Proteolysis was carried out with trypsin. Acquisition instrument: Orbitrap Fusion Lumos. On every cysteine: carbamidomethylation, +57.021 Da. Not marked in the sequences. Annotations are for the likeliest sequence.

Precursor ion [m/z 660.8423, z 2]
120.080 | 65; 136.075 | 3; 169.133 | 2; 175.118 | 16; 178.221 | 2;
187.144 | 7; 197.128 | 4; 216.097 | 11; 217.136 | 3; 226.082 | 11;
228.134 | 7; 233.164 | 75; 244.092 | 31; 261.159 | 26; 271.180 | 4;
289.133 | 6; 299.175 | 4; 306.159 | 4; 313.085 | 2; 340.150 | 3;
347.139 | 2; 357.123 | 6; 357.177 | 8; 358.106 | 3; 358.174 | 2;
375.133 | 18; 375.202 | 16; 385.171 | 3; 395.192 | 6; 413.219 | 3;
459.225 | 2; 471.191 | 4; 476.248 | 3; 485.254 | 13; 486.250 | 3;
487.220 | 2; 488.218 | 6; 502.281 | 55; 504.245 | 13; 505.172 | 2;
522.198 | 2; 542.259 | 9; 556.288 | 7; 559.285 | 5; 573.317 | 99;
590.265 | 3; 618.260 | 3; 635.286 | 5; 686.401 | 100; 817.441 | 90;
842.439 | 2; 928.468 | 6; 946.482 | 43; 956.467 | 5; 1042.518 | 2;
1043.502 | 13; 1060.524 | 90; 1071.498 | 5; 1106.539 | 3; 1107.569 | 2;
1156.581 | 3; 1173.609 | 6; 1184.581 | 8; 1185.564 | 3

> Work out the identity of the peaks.
175.12 -> y(1)+ | 306.16 -> y(2)+ | 502.28 -> y(4)+ | 573.32 -> y(5)+ | 686.40 -> y(6)+ | 817.44 -> y(7)+ | 946.48 -> y(8)+ | 1060.52 -> y(9)+ | 1173.61 -> y(10)+ | 261.16 -> b(2)+ | 375.20 -> b(3)+ | 504.25 -> b(4)+ | 635.29 -> b(5)+ | 289.13 -> y(2)-NH3+ | 485.25 -> y(4)-NH3+ | 556.29 -> y(5)-NH3+ | 928.47 -> y(8)-H2O+ | 1042.52 -> y(9)-H2O+ | 1043.50 -> y(9)-NH3+ | 1156.58 -> y(10)-NH3+ | 358.17 -> b(3)-NH3+ | 487.22 -> b(4)-NH3+ | 618.26 -> b(5)-NH3+ | 233.16 -> a(2)+ | 476.25 -> a(4)+ | 169.13 -> int PV-CO | 197.13 -> int PV | 216.10 -> int NE-CO | 226.08 -> int NE-H2O | 228.13 -> int LN | 244.09 -> int NE | 357.12 -> int NEM-H2O | 357.18 -> int LNE | 375.13 -> int NEM | 413.22 -> int MIAP | 488.22 -> int LNEM | 120.08 -> immonium F

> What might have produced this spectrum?
FLNEMIAPVMR
Assignment confidence: 99%

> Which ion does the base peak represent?
The signal at m/z 686.401 corresponds to y(6)+, namely the last 6 residues (IAPVMR), charge 1+.